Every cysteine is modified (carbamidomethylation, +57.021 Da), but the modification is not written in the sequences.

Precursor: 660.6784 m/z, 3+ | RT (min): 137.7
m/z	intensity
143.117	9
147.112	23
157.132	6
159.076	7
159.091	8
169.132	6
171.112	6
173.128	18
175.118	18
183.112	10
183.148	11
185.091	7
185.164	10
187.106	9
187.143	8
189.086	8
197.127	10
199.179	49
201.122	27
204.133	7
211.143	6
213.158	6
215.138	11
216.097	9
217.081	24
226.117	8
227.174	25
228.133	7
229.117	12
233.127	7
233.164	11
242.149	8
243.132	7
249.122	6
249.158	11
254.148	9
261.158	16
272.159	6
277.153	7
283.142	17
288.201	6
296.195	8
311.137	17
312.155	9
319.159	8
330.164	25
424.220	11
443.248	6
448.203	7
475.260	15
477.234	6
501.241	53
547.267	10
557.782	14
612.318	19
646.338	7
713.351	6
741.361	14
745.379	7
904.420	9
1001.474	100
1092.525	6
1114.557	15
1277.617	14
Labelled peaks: 175.12 = y1, 475.26 = y5, 612.32 = y6, 741.36 = y7, 904.42 = y8, 1001.47 = y9, 501.24 = y9^2+, 1114.56 = y10, 557.78 = y10^2+, 1277.62 = y11, 227.17 = b2, 443.25 = b4, 296.20 = b3-H2O, 199.18 = a2, 173.13 = int. LS-CO, 183.11 = int. LS-H2O, 183.15 = int. LP-CO, 189.09 = int. SE-CO, 201.12 = int. LS, 211.14 = int. LP, 215.14 = int. EL-CO, 217.08 = int. SE, 233.16 = int. LF-CO, 243.13 = int. EL, 249.16 = int. YL-CO, 261.16 = int. LF, 277.15 = int. YL, 283.14 = int. FY-CO, 311.14 = int. FY, 312.16 = int. LSE-H2O, 330.16 = int. LSE, 424.22 = int. LFY, 477.23 = int. SELF
Ranked matches:
- LLSELFYLPYEHGATAR	0.99
Modified residues: none
Calculated monoisotopic mass: 1979.0153 Da
Precursor mass error: -1.0 ppm
Intensity explained: 71%
Backbone bonds with an ion: 10 of 16
Observed mass: 1979.013 Da
Residues the ladder does not order: S3-E4, L5-F6, G13-A16

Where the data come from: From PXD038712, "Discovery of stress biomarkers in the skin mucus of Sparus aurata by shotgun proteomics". Source organism: Sparus aurata. Experimental condition: material: skin mucus; treatment: hypoxia. Cleavage enzyme: trypsin. Which instrument? Q Exactive.